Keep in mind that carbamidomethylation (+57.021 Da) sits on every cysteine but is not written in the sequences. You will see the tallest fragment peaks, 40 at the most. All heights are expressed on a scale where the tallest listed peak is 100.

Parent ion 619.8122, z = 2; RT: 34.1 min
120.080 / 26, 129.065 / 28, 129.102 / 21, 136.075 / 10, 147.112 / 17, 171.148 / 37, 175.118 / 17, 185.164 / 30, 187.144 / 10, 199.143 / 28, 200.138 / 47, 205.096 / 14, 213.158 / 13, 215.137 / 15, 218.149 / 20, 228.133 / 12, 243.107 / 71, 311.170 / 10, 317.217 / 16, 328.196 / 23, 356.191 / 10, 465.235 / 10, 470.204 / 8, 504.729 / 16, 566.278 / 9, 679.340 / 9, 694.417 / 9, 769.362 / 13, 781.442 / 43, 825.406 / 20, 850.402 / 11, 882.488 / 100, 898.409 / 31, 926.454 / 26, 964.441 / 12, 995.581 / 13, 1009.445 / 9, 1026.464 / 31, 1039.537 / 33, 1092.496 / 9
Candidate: VIQECSSLFR
Certainty: 0.90
Mods: only the fixed ones | Elemental formula: C53H87N15O17S | Monoisotopic mass: 1237.6125 Da | Precursor error: -2.1 ppm | Explained intensity: 21% | Protein match: Serine/threonine-protein phosphatase 2B catalytic subunit (tax-6, Q0G819) | Taxon: Caenorhabditis elegans | Observed mass: 1237.610 Da | Order not fixed by the main ion series: V1-I2, C5-F9
Peak annotations: y7+ at 898.409, y8+ at 1026.464, a2+ at 185.164, imm. F at 120.080, y1+ at 175.118, y8-H2O++ at 504.729, y6+ at 769.362, b2+ at 213.158, y8-NH3+ at 1009.445

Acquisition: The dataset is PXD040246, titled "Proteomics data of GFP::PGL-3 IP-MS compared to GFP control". Organism of origin: Caenorhabditis elegans. Conditions of this sample: material: embryos; treatment: heat stress (26 °C); extract: GFP-Trap immunoprecipitation. The digestion used trypsin. These are HCD spectra acquired on Orbitrap Exploris 480.